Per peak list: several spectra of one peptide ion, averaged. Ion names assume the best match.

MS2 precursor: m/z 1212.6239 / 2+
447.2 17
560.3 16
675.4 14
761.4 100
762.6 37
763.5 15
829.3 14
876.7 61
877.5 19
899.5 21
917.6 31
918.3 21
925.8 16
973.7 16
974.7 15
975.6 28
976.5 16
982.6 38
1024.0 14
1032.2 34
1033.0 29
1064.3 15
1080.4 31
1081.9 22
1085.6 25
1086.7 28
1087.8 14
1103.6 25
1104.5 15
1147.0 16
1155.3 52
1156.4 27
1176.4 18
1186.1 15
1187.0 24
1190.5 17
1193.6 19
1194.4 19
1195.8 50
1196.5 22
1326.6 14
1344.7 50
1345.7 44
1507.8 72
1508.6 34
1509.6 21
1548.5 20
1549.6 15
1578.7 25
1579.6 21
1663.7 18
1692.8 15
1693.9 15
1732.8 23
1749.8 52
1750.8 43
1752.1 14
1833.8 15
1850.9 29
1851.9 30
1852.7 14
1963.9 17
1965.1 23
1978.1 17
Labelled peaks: 447.2 [y4] | 560.3 [y5] | 675.4 [b6] | 761.4 [y7] | 762.6 [y7 M+1] | 829.3 [b8-NH3] | 876.7 [y8] | 899.5 [b9-H2O] | 917.6 [b9] | 973.7 [y18-H2O^2] | 975.6 [y9] | 976.5 [y9 M+1] | 982.6 [y18^2] | 1032.2 [y19^2] | 1080.4 [b10] | 1081.9 [y20^2 or b20^2] | 1085.6 [y10-H2O] | 1103.6 [y10] | 1104.5 [y10 M+1] | 1155.3 [y21^2] | 1193.6 [b11] | 1326.6 [y12-H2O] | 1344.7 [y12] | 1345.7 [y12 M+1] | 1507.8 [y13] | 1578.7 [y14] | 1579.6 [y14 M+1] | 1663.7 [b15] | 1692.8 [y15] | 1693.9 [y15 M+1] | 1732.8 [b16-H2O or y16-NH3] | 1749.8 [y16] | 1833.8 [y17-NH3] | 1850.9 [y17] | 1851.9 [y17 M+1] | 1963.9 [y18] | 1965.1 [y18 M+1] | 1978.1 [b18]
Plausible peptides:
#1 DFVVLTGNAYLQQVDSNIKGDK [firm, 99%]
Modified residues: none
Molecular formula: C107H170N28O36
Calculated monoisotopic mass: 2423.2333 Da
Bond coverage: 16 of 21
From protein: Lipopolysaccharide export system protein LptA (lptA, P0ADV1)

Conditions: The analysed material came from Escherichia coli. The technique used to fragment the peptides was CID. Fragment m/z values are accurate only to about 0.5.